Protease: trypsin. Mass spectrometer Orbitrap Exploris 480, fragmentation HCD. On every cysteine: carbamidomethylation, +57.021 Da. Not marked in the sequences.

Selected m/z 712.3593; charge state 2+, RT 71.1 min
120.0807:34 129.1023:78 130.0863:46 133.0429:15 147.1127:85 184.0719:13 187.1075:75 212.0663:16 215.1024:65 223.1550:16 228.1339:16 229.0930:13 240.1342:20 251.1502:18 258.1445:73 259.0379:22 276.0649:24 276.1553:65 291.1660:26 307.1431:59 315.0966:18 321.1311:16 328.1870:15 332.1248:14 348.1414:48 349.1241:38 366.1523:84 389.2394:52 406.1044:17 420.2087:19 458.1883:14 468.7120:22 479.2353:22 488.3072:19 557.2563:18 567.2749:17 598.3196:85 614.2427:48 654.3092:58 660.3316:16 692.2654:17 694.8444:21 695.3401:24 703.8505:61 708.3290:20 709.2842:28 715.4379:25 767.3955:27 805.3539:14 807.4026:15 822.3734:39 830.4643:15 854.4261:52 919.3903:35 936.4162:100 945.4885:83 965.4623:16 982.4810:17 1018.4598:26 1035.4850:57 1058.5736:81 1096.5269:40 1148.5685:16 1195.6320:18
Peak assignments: 147.1127 = y1 +K, 276.1553 = y2 +E, 389.2394 = y3 +L, 488.3072 = y4 +V, 715.4379 = y6 +LN, 830.4643 = y7 +D, 945.4885 = y8 +D, 1058.5736 = y9 +L, 1195.6320 = y10 +H, 598.3196 = y10++, 229.0930 = b2 +NN, 366.1523 = b3 +H, 479.2353 = b4 +L, 709.2842 = b6 +DD, 822.3734 = b7 +L, 936.4162 = b8 +N, 468.7120 = b8++, 1035.4850 = b9 +V, 1148.5685 = b10 +L, 129.1023 = y1-H2O, 130.0863 = y1-NH3, 258.1445 = y2-H2O, 212.0663 = b2-NH3, 348.1414 = b3-H2O, 349.1241 = b3-NH3, 692.2654 = b6-NH3, 805.3539 = b7-NH3, 919.3903 = b8-NH3, 1018.4598 = b9-NH3, 703.8505 = prec-NH3++, 223.1550 = internal HL-CO, 228.1339 = internal LN, 251.1502 = internal HL, 458.1883 = internal DDLN
Putative peptide: NNHLDDLNVLEK (99%)
Chemical formula: C60H98N18O22
Calculated mass: 1422.7103 Da
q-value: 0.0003
Cleavage: one end was not made by the enzyme
Residues the ladder does not order: none